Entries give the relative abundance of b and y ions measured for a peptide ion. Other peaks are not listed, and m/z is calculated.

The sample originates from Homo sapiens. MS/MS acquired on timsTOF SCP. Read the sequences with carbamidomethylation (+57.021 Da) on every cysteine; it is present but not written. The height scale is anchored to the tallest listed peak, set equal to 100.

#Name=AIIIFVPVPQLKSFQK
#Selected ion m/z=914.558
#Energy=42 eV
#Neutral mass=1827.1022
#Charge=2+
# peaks
298.213 100 (b3)
411.297 82 (b4)
422.240 58 (y3)
558.365 94 (b5)
657.433 96 (b6)
750.451 42 (y6)
975.562 94 (y8)
1171.683 18 (y10)

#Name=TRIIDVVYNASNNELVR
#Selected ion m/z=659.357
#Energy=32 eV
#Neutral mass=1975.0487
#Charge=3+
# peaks
300.179 42 (b5(2+))
349.713 36 (b6(2+))
371.240 34 (b3)
387.271 29 (y3)
399.248 32 (b7(2+))
451.738 43 (y8(2+))
484.324 7 (b4)
516.314 14 (y4)
573.319 42 (b10(2+))
599.351 100 (b5)
616.835 45 (b11(2+))
630.357 22 (y5)
698.420 91 (b6)
744.400 69 (y6)
795.400 39 (b14(2+))
797.488 56 (b7)
831.432 44 (y7)
902.469 31 (y8)
960.551 16 (b8)
1016.512 26 (y9)
1074.594 14 (b9)
1179.575 23 (y10)

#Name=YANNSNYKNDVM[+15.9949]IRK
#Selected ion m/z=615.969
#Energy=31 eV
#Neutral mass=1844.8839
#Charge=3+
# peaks
235.108 29 (b2)
303.214 47 (y2)
331.705 92 (y5(2+))
349.151 32 (b3)
416.298 49 (y3)
446.239 67 (y7(2+))
510.287 57 (y8(2+))
563.333 65 (y4)
591.819 46 (y9(2+))
648.840 57 (y10(2+))
662.402 40 (y5)
664.269 9 (b6)
692.356 79 (y11(2+))
749.378 46 (y12(2+))
772.346 53 (b13(2+))
777.429 42 (y6)
806.399 82 (y13(2+))
827.332 41 (b7)
841.918 100 (y14(2+))
891.472 56 (y7)
1283.565 44 (b11)
1296.673 33 (y10)